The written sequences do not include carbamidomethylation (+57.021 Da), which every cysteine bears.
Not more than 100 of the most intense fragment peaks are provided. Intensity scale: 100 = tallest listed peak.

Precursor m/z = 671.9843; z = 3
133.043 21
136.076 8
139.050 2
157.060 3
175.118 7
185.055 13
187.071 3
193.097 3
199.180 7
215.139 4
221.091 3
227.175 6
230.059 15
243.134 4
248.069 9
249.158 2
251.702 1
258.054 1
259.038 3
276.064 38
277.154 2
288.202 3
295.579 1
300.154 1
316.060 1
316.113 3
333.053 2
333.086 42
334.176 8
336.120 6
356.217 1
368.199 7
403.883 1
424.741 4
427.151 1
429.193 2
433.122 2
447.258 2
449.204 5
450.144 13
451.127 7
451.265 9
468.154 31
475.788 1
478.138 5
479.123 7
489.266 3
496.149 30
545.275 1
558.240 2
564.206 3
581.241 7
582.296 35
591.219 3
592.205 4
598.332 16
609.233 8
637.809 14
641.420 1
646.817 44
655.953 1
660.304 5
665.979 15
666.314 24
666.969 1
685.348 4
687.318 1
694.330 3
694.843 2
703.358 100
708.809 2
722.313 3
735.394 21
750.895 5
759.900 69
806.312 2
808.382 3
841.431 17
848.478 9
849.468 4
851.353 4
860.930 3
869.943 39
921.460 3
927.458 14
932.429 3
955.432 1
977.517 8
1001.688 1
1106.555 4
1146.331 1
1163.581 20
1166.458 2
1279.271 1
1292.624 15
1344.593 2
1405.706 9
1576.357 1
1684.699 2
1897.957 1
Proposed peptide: CDGYILEGEELHFYLR (firm)
Formula: C91H132N22O28S; Theoretical neutral mass: 2012.9302 Da; Precursor error: +0.4 ppm; Share of listed intensity explained: 86%; Bonds covered: 15 of 15; Stretches of unproven order: none
Matched peaks:
175.118 → y(1)+
288.202 → y(2)+
451.265 → y(3)+
598.332 → y(4)+
735.394 → y(5)+
368.199 → y(5)++
848.478 → y(6)+
424.741 → y(6)++
977.517 → y(7)+
489.266 → y(7)++
1106.555 → y(8)+
1163.581 → y(9)+
582.296 → y(9)++
1292.624 → y(10)+
646.817 → y(10)++
1405.706 → y(11)+
703.358 → y(11)++
759.900 → y(12)++
841.431 → y(13)++
869.943 → y(14)++
927.458 → y(15)++
276.064 → b(2)+
333.086 → b(3)+
496.149 → b(4)+
609.233 → b(5)+
722.313 → b(6)+
851.353 → b(7)+
1166.458 → b(10)+
708.809 → b(12)++
545.275 → y(8)-NH3++
637.809 → y(10)-H2O++
694.843 → y(11)-NH3++
750.895 → y(12)-H2O++
860.930 → y(14)-H2O++
258.054 → b(2)-H2O+
478.138 → b(4)-H2O+
591.219 → b(5)-H2O+
133.043 → a(1)+
248.069 → a(2)+
468.154 → a(4)+
581.241 → a(5)+
665.979 → parent-H2O+++
666.314 → parent-NH3+++
187.071 → EG internal
193.097 → GY-CO internal
199.180 → IL-CO internal
215.139 → LE-CO internal
221.091 → GY internal
227.175 → IL internal
243.134 → LE internal
249.158 → YI-CO internal
277.154 → YI internal
300.154 → LEG internal
316.113 → EGE internal
334.176 → GYI internal
336.120 → DGY internal
356.217 → ILE internal
447.258 → GYIL internal
449.204 → DGYI internal
136.076 → imm Y

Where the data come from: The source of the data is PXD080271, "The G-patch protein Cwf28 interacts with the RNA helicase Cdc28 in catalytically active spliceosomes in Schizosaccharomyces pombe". Taxon: Schizosaccharomyces pombe. Peptides were produced with trypsin as the protease. The mass spectrometer used was LTQ Orbitrap Elite, with HCD as the fragmentation method.